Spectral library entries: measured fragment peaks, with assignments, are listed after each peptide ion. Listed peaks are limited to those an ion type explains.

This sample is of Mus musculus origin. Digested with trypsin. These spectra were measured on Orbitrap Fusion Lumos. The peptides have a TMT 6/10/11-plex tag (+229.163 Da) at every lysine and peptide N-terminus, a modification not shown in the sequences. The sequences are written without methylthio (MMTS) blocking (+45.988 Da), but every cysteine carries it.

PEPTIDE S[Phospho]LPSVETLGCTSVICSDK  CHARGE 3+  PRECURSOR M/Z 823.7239
102.05 (40) <imm(E)>; 171.11 (25) <int LG>; 179.03 (32) <int GC-CO>; 187.14 (66) <int TL-CO>; 207.03 (33) <int GC>; 213.09 (101) <int ET-H2O>; 215.14 (47) <int TL>; 230.17 (347) <cleaved tag>; 231.10 (39) <int ET>; 272.16 (49) <int TLG>;
376.28 (666) <y1>; 397.17 (86) <b1>; 401.20 (23) <int ETLG>; 412.28 (352) <b2-H3PO4>; 461.73 (119) <y6-NH3++>; 491.30 (208) <y2>; 510.25 (129) <b2>; 578.33 (424) <y3>; 596.36 (51) <b4-H3PO4>; 676.33 (259) <b4-H2O>;
694.34 (150) <b4>; 695.43 (76) <b5-H3PO4>; 709.32 (44) <y4-H2O>; 727.33 (999) <y4>; 765.41 (47) <a5>; 775.40 (317) <b5-H2O>; 793.41 (317) <b5>; 840.42 (924) <y5>; 922.45 (420) <b6>; 925.52 (78) <b7-H3PO4>;
939.48 (208) <y6>; 1005.48 (570) <b7-H2O>; 1023.50 (125) <b7>; 1026.52 (141) <y7>; 1038.60 (56) <b8-H3PO4>; 1095.62 (52) <b9-H3PO4>; 1118.57 (101) <b8-H2O>; 1127.57 (50) <y8>; 1136.58 (35) <b8>; 1193.60 (85) <b9>;
1276.56 (36) <y9>; 1333.58 (67) <y10>
Match confidence: almost certain, 99%